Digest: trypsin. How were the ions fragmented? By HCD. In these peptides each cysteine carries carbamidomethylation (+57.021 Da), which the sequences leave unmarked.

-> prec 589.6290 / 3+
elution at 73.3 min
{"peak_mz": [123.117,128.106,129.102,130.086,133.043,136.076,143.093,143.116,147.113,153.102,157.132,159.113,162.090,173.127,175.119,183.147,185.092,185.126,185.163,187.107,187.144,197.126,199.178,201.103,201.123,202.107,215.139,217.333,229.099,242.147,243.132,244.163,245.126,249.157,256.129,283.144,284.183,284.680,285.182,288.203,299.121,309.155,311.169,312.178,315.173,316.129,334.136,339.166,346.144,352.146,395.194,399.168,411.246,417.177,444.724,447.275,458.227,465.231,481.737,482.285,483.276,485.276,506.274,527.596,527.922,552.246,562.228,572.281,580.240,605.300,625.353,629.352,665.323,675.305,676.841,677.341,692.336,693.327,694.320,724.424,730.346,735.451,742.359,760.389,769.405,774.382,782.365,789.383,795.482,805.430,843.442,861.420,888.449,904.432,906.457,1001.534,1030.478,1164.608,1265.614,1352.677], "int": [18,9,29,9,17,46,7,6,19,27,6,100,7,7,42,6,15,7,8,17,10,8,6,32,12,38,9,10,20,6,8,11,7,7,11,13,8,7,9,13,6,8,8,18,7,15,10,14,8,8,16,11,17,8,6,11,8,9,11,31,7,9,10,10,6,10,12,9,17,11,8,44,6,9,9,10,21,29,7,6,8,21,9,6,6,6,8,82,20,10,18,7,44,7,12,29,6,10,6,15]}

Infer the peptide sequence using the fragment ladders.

The precursor ion (m/z 589.6290, charge 3+) has a neutral mass of 1765.865 Da.

With water plus a proton (19.018) as the starting point, the y ladder from the C-terminus reads:
y1 175.119: +156.101 = R
y2 312.178: +137.059 = H
y3 411.246: +99.068 = V
y4 482.285: +71.039 = A
y5 629.352: +147.067 = F
y6 789.383: +160.031 = C(+57.02)
y7 888.449: +99.066 = V
y8 1001.534: +113.085 = L/I
y9 1164.608: +163.074 = Y
y11 1352.677: +188.069 = a gap consistent with G + M, or S + T
Taking the last y ion from MH+ leaves 414.20 = an open gap

From these steps alone: {414.20}{188.069}YLVCFAVHR. L stands for leucine or isoleucine, which have the same mass.

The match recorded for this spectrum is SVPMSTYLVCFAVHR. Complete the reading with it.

Gap 414.20 -> SVPM (414.194)
Gap 188.069 -> ST (188.080)
The whole peptide comes to 1765.864 Da, against 1765.865 measured.

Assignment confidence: 0.99
Identified fragments: y1 175.119 | y2 312.178 | y3 411.246 | y4 482.285 | y5 629.352 | y6 789.383 | y6(2+) 395.194 | y7 888.449 | y7(2+) 444.724 | y8 1001.534 | y9 1164.608 | y11 1352.677 | y11(2+) 676.841 | y12(2+) 742.359 | y13(3+) 527.596 | b2 187.107 | b8-H2O 861.420 | a2 159.113 | int(PMST) 417.177 | int(STYL) 465.231 | int(PMSTY) 580.240 | int(PMSTYL) 693.327 | immonium C(cam) 133.043 | immonium Y 136.076 | y11(2+) 13C 677.341